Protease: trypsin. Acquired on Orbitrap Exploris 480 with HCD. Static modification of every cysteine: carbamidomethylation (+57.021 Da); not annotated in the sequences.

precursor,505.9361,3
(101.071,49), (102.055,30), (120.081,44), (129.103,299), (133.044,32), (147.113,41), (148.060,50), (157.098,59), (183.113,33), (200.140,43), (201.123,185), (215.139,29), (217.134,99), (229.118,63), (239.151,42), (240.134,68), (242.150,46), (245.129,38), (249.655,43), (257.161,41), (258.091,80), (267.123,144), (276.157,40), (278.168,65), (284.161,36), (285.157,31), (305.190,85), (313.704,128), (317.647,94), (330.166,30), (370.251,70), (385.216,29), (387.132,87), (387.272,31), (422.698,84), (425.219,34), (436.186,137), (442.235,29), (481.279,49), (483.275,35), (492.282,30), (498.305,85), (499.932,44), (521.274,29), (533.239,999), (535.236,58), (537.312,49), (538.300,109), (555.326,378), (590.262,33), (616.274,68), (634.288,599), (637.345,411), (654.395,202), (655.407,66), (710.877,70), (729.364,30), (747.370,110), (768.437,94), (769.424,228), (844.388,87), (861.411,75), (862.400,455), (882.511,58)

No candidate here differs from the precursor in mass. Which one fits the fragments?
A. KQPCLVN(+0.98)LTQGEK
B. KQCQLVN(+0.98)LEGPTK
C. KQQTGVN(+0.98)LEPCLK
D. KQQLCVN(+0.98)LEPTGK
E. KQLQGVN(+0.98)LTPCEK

Candidate E.

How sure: 99%
Labelled peaks:
- Imm-Q, 101.071
- Imm-E, 102.055
- y1-H2O, 129.103
- Imm-C(cam), 133.044
- y1, 147.113
- int GV, 157.098
- int N(+0.98)L-CO, 201.123
- int LT, 215.139
- int N(+0.98)L, 229.118
- b2-H2O, 239.151
- b2-NH3, 240.134
- int QL, 242.150
- b4^2, 249.655
- b2, 257.161
- int PC, 258.091
- y4^2, 267.123
- y2, 276.157
- b5^2, 278.168
- int QGV, 285.157
- y5^2, 317.647
- int N(+0.98)LT, 330.166
- b3, 370.251
- b7^2, 385.216
- int PCE, 387.132
- y7-H2O^2, 422.698
- y3, 436.186
- b4-NH3, 481.279
- b9-H2O^2, 483.275
- b9^2, 492.282
- b4, 498.305
- prec-H2O^3, 499.932
- y4, 533.239
- b5-H2O, 537.312
- b5-NH3, 538.300
- b5, 555.326
- y5-H2O, 616.274
- y5, 634.288
- b6, 654.395
- y6-H2O, 729.364
- y6, 747.370
- b7, 769.424
- y7-H2O, 844.388
- y7, 862.400
- b8, 882.511